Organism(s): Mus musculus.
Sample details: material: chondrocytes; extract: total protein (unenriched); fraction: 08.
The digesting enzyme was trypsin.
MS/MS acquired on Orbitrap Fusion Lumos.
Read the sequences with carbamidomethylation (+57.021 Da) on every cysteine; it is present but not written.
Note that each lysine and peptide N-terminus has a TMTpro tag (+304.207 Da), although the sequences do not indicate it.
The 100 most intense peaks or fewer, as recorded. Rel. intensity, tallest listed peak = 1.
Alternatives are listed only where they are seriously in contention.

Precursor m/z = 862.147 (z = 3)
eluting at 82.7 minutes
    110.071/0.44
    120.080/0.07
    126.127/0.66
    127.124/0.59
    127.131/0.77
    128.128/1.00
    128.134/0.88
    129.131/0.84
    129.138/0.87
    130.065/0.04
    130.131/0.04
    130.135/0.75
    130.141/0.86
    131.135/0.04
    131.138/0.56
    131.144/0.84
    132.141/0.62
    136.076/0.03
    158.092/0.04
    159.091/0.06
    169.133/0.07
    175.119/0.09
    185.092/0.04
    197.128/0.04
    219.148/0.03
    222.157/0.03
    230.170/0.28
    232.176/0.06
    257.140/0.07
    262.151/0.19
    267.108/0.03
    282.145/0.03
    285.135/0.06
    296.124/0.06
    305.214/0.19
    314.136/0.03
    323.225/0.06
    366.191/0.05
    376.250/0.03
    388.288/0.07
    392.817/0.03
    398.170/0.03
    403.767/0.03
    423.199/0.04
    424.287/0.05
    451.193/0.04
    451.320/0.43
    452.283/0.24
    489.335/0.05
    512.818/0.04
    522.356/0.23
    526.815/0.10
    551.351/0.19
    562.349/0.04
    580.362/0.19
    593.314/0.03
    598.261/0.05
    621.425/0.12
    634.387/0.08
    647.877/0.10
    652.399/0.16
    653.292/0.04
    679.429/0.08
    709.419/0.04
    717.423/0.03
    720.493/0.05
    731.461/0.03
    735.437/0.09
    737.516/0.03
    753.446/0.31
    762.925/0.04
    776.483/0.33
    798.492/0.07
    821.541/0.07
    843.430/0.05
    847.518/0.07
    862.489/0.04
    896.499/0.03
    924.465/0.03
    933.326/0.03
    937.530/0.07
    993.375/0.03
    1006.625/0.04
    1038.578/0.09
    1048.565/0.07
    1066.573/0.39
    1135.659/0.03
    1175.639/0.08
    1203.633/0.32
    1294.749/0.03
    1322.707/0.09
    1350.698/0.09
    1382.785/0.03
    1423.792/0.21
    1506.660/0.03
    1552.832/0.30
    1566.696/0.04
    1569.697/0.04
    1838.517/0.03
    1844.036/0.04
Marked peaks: 110.071 = H immonium | 120.080 = F immonium | 126.127 = tag reporter | 127.124 = tag reporter | 127.131 = tag reporter | 128.128 = tag reporter | 128.134 = tag reporter | 129.131 = tag reporter | 129.138 = tag reporter | 130.131 = tag reporter | 130.135 = tag reporter | 130.141 = tag reporter | 131.135 = tag reporter | 131.138 = tag reporter | 131.144 = tag reporter | 132.141 = tag reporter | 185.092 = internal PS | 257.140 = internal HF-CO | 267.108 = internal EH | 285.135 = internal HF | 296.124 = internal PSE-H2O | 305.214 = tag ion | 314.136 = internal PSE | 424.287 = a1+ | 451.193 = internal PSEH | 451.320 = y1+ | 452.283 = b1+ | 522.356 = y2+ | 551.351 = b2+ | 593.314 = b8-H2O++ | 598.261 = internal PSEHF | 621.425 = y3+ | 634.387 = b3-H2O+ | 652.399 = b3+ | 720.493 = y4+ | 735.437 = b4-H2O+ | 753.446 = b4+ | 821.541 = y5+ | 924.465 = b14-NH3++ | 937.530 = b6+ | 1006.625 = y7+ | 1038.578 = a7+ | 1048.565 = b7-H2O+ | 1066.573 = b7+ | 1135.659 = y8+ | 1175.639 = a8+ | 1203.633 = b8+ | 1322.707 = a9+ | 1350.698 = b9+
Top candidate: FVTTPSEHFVEGQTVVAK
Assignment confidence: 0.99
Elemental formula: C106[13C]14H188N24[15N]4O34
Theoretical neutral mass: 2583.4194 Da
Intensity explained: 79%
Cleavages seen: 15 of 17
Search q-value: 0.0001
Taxon: Mus musculus
Observed mass: 2583.419 Da
Stretches of unproven order: P5-S6, G12-Q13